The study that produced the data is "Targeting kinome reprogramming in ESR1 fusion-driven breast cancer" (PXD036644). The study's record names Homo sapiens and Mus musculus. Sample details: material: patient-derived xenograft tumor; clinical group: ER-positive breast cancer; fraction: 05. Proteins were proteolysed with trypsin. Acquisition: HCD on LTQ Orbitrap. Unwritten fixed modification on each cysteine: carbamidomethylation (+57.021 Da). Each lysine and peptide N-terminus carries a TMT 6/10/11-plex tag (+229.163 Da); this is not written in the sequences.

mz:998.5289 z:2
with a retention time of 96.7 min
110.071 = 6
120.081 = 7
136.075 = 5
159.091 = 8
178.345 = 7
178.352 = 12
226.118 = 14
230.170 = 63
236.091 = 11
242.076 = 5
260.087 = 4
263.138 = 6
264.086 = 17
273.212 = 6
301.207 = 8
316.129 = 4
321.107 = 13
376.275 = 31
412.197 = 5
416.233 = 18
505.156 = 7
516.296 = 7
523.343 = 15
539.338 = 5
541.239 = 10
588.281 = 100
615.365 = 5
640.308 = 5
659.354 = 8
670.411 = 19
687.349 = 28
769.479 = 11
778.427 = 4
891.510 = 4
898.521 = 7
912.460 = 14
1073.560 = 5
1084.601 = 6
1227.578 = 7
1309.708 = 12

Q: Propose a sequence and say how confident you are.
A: ADGDVPQWEVFFK
Confidence: 0.99
Other candidates: none

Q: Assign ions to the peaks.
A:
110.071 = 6 unknown
120.081 = 7 F immonium
136.075 = 5 unknown
159.091 = 8 W immonium
178.345 = 7 unknown
178.352 = 12 unknown
226.118 = 14 PQ internal
230.170 = 63 whole tag
236.091 = 11 unknown
242.076 = 5 unknown
260.087 = 4 unknown
263.138 = 6 unknown
264.086 = 17 unknown
273.212 = 6 a1+
301.207 = 8 b1+
316.129 = 4 WE internal
321.107 = 13 unknown
376.275 = 31 y1+
412.197 = 5 PQW internal
416.233 = 18 b2+
505.156 = 7 unknown
516.296 = 7 unknown
523.343 = 15 y2+
539.338 = 5 unknown
541.239 = 10 PQWE internal
588.281 = 100 b4+
615.365 = 5 unknown
640.308 = 5 PQWEV internal
659.354 = 8 a5+
670.411 = 19 y3+
687.349 = 28 b5+
769.479 = 11 y4+
778.427 = 4 unknown
891.510 = 4 unknown
898.521 = 7 y5+
912.460 = 14 b7+
1073.560 = 5 unknown
1084.601 = 6 y6+
1227.578 = 7 b9+
1309.708 = 12 y8+